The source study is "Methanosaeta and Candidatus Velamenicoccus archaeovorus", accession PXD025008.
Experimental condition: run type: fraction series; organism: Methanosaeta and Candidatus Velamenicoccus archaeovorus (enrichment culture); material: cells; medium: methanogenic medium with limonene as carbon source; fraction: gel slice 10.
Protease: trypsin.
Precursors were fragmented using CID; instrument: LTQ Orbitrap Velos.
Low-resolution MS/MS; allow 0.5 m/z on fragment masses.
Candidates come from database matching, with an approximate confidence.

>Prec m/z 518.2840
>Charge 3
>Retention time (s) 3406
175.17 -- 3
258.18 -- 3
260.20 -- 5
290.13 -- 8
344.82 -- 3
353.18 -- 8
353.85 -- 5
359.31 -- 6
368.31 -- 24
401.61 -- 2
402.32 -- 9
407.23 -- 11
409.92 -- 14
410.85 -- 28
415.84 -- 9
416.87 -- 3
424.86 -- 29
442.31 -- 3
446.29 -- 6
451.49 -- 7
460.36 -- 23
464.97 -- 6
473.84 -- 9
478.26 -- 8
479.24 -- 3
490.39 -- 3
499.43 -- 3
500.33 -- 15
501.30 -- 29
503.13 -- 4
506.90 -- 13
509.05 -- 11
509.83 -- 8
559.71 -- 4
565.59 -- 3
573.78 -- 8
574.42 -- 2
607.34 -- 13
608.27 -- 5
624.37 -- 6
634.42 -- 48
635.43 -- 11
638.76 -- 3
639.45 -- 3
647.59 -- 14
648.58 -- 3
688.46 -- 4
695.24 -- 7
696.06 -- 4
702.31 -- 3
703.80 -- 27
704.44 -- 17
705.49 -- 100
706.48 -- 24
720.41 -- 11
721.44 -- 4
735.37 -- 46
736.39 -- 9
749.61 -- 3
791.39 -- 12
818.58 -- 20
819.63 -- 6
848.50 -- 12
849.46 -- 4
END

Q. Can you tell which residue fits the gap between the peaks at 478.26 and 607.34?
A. That is a gap of 129.08, so it matches glutamate (E) (residue mass 129.04).

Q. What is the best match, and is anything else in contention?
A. KEGYEQIANIFIK (99%)

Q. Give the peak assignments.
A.
258.18,b2
260.20,y2
368.31,b6^2+
407.23,y3
409.92,y7^2+
415.84,b7-18^2+
424.86,b7^2+
460.36,b8^2+ or b4-18
473.84,y8^2+
478.26,b4
479.24,b4 isotope
607.34,b5
608.27,b5 isotope
634.42,y5
635.43,y5 isotope
647.59,b11^2+
688.46,y6-17
703.80,b12^2+ or y12-18^2+
705.49,y6
706.48,y6 isotope
735.37,b6
736.39,b6 isotope
818.58,y7
819.63,y7 isotope
848.50,b7
849.46,b7 isotope

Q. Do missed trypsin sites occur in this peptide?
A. 1 altogether: after K1.

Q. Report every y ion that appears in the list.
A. y2, y3, y5, y6, y7 and y8.

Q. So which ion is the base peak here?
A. Ion: y6. m/z: 705.49. Corresponds to the last 6 residues (ANIFIK), charge 1+.